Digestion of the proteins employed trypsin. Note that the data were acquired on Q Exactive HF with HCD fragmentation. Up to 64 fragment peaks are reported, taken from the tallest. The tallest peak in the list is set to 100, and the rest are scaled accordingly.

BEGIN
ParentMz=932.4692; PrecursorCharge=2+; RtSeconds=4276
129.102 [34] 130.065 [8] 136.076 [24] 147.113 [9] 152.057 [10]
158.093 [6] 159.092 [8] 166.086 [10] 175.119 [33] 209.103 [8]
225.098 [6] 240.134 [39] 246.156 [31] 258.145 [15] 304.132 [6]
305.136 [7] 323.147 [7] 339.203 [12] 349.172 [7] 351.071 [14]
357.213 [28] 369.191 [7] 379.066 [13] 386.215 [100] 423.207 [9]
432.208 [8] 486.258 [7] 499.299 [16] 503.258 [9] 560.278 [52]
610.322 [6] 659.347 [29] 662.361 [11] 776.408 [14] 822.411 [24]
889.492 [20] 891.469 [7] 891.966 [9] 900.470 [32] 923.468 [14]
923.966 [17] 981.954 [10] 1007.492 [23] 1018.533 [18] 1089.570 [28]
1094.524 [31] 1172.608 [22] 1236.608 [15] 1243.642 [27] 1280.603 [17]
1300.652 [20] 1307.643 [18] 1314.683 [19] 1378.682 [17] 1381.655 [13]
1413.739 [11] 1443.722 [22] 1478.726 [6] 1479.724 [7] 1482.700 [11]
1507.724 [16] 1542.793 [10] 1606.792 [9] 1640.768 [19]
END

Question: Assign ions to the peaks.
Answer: y(1) 175.12 | y(3) 386.22 | y(4) 499.30 | y(5) 662.36 | y(6) 776.41 | y(7) 889.49 | y(8) 1018.53 | y(9) 1089.57 | y(10) 1236.61 | y(11) 1307.64 | y(12) 1378.68 | y(13) 1507.72 | y(14) 1606.79 | b(2) 258.15 | b(3) 357.21 | b(4) 486.26 | b(13) 1478.73 | y(1)-NH3 158.09 | y(3)-NH3 369.19 | y(10)-CH4SO 1172.61 | y(11)-CH4SO 1243.64 | y(12)-CH4SO 1314.68 | y(13)-CH4SO 1443.72 | y(14)-CH4SO 1542.79 | b(2)-H2O 240.13 | b(3)-H2O 339.20 | b(6)-H2O 610.32 | precursor-CH4SO^2 900.47 | precursor-H2O^2 923.47 | Y immonium 136.08 | precursor-H2O^2 iso1 923.97 | b(13) iso1 1479.72

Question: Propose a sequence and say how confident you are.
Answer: EKVEAAM[Oxidation]AELNYIPNR
Posterior probability: 99%

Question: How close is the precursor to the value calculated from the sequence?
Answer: The theoretical value, m/z 932.4671, yields a relative error of +2.3 ppm.